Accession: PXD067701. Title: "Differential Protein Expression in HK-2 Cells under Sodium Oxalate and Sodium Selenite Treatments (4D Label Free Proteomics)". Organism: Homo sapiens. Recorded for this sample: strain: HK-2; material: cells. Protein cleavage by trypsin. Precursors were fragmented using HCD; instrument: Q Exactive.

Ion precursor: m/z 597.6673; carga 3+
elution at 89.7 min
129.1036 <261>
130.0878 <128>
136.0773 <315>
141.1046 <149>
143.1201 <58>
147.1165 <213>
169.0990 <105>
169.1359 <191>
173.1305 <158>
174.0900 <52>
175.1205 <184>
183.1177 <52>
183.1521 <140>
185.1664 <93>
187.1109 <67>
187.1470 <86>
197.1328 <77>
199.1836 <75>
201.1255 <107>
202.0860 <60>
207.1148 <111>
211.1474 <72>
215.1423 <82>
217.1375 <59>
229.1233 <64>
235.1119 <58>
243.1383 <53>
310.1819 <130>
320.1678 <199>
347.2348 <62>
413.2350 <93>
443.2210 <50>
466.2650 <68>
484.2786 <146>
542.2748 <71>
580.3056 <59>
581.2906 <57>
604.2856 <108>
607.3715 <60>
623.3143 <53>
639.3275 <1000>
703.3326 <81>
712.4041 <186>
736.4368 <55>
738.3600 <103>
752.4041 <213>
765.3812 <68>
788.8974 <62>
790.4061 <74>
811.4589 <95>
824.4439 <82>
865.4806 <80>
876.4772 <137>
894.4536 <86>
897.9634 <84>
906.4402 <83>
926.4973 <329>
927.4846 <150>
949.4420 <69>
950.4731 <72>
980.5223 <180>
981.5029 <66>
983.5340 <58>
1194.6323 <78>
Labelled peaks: 175.12 -> y1; 413.24 -> y3; 207.11 -> y3^2+; 542.27 -> y4; 639.33 -> y5; 320.17 -> y5^2+; 752.40 -> y6; 865.48 -> y7; 980.52 -> y8; 1194.63 -> y10; 197.13 -> b2; 484.28 -> b5; 712.40 -> b7; 811.46 -> b8; 926.50 -> b9; 466.27 -> b5-18; 169.14 -> a2
Candidate peptides: {"PVSSIIDVDILPETHR": "99%"}
Molecular formula: C79H131N21O26; Calculated mass: 1789.9574 Da; Explained intensity: 43%; Cleavages seen: 11 of 15; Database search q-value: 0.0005; From protein: Partitioning defective 6 homolog beta (PARD6B, Q9BYG5); Residues: 141-156; Species: Homo sapiens; Neutral mass: 1789.980 Da; Order not fixed by the main ion series: P1-V2, S3-I5, T14-H15